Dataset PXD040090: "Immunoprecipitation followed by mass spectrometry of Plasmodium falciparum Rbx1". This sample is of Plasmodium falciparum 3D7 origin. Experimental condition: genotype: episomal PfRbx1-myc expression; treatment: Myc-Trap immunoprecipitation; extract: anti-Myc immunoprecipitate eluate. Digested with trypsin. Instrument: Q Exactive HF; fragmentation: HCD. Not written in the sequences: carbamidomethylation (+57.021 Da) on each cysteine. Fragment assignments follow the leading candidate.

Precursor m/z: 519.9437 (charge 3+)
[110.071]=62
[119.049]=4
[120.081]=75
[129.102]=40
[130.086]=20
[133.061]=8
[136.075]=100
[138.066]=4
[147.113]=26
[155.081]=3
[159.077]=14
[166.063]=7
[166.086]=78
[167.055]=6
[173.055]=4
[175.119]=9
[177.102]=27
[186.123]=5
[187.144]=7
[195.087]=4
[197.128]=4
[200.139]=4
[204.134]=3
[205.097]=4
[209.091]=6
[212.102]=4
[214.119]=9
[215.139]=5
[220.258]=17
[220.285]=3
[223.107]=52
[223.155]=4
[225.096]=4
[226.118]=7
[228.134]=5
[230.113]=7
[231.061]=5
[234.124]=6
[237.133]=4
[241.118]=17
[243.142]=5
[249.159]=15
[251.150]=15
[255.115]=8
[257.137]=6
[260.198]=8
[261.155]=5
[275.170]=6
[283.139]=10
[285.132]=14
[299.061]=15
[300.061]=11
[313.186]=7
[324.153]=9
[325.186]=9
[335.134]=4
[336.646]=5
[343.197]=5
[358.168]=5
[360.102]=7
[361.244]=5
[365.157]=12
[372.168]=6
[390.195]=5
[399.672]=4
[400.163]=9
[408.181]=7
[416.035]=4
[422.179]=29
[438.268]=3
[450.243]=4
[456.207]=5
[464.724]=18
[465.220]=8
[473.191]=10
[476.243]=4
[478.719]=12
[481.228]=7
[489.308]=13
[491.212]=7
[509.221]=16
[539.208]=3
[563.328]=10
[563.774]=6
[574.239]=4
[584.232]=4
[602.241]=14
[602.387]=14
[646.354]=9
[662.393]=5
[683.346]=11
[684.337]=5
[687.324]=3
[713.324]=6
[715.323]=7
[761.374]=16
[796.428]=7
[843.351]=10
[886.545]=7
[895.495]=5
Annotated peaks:
m/z 110.071: imm H
m/z 120.081: imm F
m/z 129.102: y1-H2O
m/z 130.086: y1-NH3
m/z 136.075: imm Y
m/z 147.113: y1
m/z 212.102: internal-GAT-H2O
m/z 230.113: internal-GAT
m/z 255.115: b4++
m/z 257.137: a2
m/z 260.198: y2
m/z 285.132: b2
m/z 335.134: internal-YGN
m/z 336.646: b5++
m/z 343.197: internal-LGAT
m/z 361.244: y3
m/z 365.157: b6++
m/z 372.168: b3
m/z 422.179: b7++
m/z 478.719: b8++
m/z 481.228: a4
m/z 489.308: y5
m/z 491.212: b4-H2O
m/z 509.221: b4
m/z 563.774: b10++
m/z 602.387: y6
m/z 843.351: b7
m/z 886.545: y9
Top candidate: HFSHYGNILGATIK - 0.99
Elemental formula: C72H108N20O19
Precursor mass error: -0.4 ppm
Matched intensity: 45%
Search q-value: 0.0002
Protein: RNA-binding protein, putative (PF3D7_1360900.1, C0H5J5)
Organism: Plasmodium falciparum
Observed mass: 1556.809 Da